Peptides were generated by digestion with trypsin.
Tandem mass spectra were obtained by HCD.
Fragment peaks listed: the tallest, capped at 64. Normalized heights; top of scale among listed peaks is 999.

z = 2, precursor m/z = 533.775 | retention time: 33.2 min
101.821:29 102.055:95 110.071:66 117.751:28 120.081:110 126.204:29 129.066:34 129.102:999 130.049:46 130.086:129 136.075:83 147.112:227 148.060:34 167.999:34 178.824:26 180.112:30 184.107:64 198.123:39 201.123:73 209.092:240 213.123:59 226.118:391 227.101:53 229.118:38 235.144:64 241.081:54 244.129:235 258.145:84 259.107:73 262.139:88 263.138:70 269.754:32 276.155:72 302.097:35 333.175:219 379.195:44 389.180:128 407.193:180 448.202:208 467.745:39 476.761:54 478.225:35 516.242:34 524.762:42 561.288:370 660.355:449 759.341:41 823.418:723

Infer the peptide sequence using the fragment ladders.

The 2+ precursor ion, m/z 533.775, has neutral mass 1065.535 Da.

y series, reading in from the C-terminus, initial value water plus a proton (19.018):
y1 147.112: +128.094 = K
y2 262.139: +115.027 = D
y3 333.175: +71.036 = A
y4 448.202: +115.027 = D
y5 561.288: +113.086 = L/I
y6 660.355: +99.067 = V
y7 823.418: +163.063 = Y
MH+ exceeds the last y ion by 243.12, corresponding to possibly D + K, or R + S

b fragments, read from the N-terminus, starting with one proton (1.007):
b2 244.129: +243.122 = possibly D + K, or R + S
b3 407.193: +163.064 = Y

The steps fix [243.122 Da]YVLDADK, where a mass stands for residues that they leave open. L = Leu or Ile.

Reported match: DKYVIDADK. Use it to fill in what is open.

- DK: calculated 243.122, observed 243.122
Its calculated mass is 1065.534 Da, and the precursor gives 1065.535.

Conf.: secure, 99%
Identified fragments:
- 129.102: y1-H2O
- 823.418: y7
- 660.355: y6
- 226.118: b2-H2O
- 561.288: y5
- 244.129: b2
- 147.112: y1
- 333.175: y3
- 448.202: y4
- 407.193: b3
- 130.086: y1-NH3
- 389.180: b3-H2O
- 262.139: y2
- 136.075: immonium Y
- 201.123: int(ID-CO)
- 263.138: int(YV)
- 235.144: int(YV-CO)
- 227.101: b2-NH3
- 379.195: a3
- 524.762: prec-H2O++
- 467.745: y8-NH3++
- 229.118: int(ID)
- 302.097: int(DAD)